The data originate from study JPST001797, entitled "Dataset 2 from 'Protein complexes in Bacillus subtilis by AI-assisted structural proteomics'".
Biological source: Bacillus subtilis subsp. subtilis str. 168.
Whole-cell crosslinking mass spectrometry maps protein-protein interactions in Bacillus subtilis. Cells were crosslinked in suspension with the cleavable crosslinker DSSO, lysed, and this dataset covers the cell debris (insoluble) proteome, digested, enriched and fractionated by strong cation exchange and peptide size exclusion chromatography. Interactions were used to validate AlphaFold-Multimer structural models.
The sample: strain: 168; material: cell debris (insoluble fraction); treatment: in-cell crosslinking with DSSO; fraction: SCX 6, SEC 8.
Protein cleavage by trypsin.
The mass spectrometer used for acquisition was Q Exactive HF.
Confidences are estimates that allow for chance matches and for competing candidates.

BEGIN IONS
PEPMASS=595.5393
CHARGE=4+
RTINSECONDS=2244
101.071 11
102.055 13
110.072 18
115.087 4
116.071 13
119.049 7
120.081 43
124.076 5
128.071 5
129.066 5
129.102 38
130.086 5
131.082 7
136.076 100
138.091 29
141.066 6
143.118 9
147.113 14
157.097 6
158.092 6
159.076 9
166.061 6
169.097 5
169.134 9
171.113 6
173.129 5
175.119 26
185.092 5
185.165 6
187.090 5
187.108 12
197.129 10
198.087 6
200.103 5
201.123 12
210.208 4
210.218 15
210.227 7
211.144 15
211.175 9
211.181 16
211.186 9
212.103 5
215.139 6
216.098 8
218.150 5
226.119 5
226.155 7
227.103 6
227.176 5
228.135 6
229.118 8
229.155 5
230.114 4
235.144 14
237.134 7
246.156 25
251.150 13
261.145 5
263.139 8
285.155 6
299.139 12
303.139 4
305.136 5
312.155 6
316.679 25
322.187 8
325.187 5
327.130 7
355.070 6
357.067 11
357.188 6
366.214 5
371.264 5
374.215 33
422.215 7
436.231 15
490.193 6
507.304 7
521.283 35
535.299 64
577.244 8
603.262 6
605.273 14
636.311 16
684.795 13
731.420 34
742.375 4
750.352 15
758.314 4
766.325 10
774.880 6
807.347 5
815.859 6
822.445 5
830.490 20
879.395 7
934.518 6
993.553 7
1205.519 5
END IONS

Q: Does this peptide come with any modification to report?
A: Modifications to report: none.

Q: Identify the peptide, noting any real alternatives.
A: IHANVPVVYYGTGEENDFQAR
P(correct): 99%

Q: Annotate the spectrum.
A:
- y1, 175.119
- y2, 246.156
- y3, 374.215
- y4, 521.283
- y4²⁺, 261.145
- y5, 636.311
- y6, 750.352
- y7, 879.395
- b2, 251.150
- b3, 322.187
- b4, 436.231
- b5, 535.299
- b6²⁺, 316.679
- b7, 731.420
- b7²⁺, 366.214
- b8, 830.490
- b9, 993.553
- y1-NH3, 158.092
- y3-NH3, 357.188
- y11-H2O, 1205.519
- y11-H2O²⁺, 603.262
- y12-H2O²⁺, 684.795
- y13-H2O²⁺, 766.325
- y14-H2O²⁺, 815.859
- a5, 507.304
- internal GT-CO, 131.082
- internal GT-H2O, 141.066
- internal GT, 159.076
- internal VP-CO, 169.134
- internal VP, 197.129
- internal GTG-H2O, 198.087
- internal QA, 200.103
- internal GTG, 216.098
- internal VY-CO, 235.144
- internal VY, 263.139
- internal ANV, 285.155
- internal HANV, 422.215
- Imm-Q, 101.071
- Imm-E, 102.055
- Imm-H, 110.072
- Imm-F, 120.081
- Imm-Y, 136.076

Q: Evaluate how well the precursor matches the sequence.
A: m/z (calc) = 595.5396; error = -0.4 ppm.

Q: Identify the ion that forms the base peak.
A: That peak, m/z 136.076, is Imm-Y: the immonium ion of tyrosine.

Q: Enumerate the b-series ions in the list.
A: b2, b3, b4, b5, b6, b7, b8 and b9.

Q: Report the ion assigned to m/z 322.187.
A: The m/z 322.187 peak is b3, meaning the first 3 residues (IHA), charge 1+.